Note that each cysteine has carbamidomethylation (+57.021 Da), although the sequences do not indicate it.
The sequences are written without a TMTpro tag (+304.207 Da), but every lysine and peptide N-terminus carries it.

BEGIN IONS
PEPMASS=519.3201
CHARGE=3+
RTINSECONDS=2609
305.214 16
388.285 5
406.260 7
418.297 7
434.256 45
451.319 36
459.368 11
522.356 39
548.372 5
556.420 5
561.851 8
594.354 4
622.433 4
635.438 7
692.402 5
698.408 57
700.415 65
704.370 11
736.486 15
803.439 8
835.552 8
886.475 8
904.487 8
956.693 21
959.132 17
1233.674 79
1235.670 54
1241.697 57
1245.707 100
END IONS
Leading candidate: EMRVTLAK, 99%
Modified residues: only the fixed ones
Chemical formula: C56[13C]14H124N14[15N]4O18S
Calculated mass: 1554.9413 Da
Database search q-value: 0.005
What each peak is:
| m/z | ion |
|---|---|
| 451.319 | y1 |
| 522.356 | y2 |
| 635.438 | y3 |
| 736.486 | y4 |
| 835.552 | y5 |
| 561.851 | y7(2+) |
| 434.256 | b1 |
| 704.370 | b3-17 |
| 803.439 | b4-17 |
| 904.487 | b5-17 |
| 406.260 | a1 |
| 305.214 | whole tag |

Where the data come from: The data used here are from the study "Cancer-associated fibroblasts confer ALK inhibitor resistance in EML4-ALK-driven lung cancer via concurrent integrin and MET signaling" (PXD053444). Taxonomy: Homo sapiens. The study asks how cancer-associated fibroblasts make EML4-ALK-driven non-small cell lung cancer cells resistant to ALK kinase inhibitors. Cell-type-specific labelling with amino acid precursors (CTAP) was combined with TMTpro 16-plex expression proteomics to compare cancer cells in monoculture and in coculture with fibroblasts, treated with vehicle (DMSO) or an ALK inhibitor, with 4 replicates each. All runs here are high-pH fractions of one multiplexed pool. Sample conditions: run type: fraction series; extract: whole proteome (no phospho-enrichment); tmt channels: vehicle (DMSO) or ALK inhibitor (AL1), monoculture or coculture with fibroblasts, 4 replicates each; fraction: 20. Digestion was done with trypsin. Spectra from Q Exactive.